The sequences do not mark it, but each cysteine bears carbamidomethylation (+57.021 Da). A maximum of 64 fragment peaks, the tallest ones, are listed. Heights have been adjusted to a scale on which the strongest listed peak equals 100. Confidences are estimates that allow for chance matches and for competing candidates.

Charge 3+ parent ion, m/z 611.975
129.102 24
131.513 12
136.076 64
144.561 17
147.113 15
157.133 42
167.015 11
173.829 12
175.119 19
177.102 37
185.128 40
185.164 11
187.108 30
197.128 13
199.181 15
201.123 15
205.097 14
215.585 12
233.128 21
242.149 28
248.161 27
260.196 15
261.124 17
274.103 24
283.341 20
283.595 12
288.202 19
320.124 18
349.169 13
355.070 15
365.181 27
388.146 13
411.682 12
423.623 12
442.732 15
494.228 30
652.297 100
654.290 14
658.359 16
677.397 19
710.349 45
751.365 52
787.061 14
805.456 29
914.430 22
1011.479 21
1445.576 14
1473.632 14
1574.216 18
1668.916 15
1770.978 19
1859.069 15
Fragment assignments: y(1) +K (147.11), y(2) +T (248.16), y(4) +DM (494.23), y(6) +SA (652.30), y(7) +V (751.37), y(8) +Y (914.43), y(9) +P (1011.48), b(2) +AL (185.13), y(1)-H2O (129.10), a(2) (157.13), internal SAD (274.10), imm Y (136.08)
Candidates, best first:
1. ALIQYFSPYVSADMTK - 99%
Monoisotopic mass: 1832.9019 Da; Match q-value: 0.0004; Observed mass: 1832.903 Da

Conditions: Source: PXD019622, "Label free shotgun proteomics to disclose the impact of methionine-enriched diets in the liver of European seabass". Sample organism: Dicentrarchus labrax. Experimental condition: material: liver; time: 85 days of feeding. The digesting enzyme was trypsin. Instrument | Q Exactive.